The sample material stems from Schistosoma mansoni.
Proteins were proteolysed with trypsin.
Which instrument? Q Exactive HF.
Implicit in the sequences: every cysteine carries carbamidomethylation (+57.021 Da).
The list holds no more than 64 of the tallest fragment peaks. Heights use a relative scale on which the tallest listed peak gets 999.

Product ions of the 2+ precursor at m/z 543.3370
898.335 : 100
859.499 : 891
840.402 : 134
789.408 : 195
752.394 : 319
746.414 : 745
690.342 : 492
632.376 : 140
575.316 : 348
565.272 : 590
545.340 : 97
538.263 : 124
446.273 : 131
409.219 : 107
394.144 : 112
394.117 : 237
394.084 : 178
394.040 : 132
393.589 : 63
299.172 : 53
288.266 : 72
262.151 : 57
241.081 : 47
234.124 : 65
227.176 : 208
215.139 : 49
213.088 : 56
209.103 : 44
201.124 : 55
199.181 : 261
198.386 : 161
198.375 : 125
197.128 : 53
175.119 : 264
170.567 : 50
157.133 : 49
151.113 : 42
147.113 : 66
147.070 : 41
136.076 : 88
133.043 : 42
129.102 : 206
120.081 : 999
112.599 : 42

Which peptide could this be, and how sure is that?
LLLNSVLASR
Conf.: 99%

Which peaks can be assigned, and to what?
175.119 (y1+) | 199.181 (a2+) | 227.176 (b2+) | 262.151 (y2+) | 446.273 (y4+) | 545.340 (y5+) | 632.376 (y6+) | 746.414 (y7+) | 859.499 (y8+)
Looks chimeric with: HAADLGFQVDALSER [z=3] - 209.103 (b2+) | 565.272 (b6+) | 575.316 (y5+) | 690.342 (y6+) | 789.408 (y7+) | 840.402 (b8+)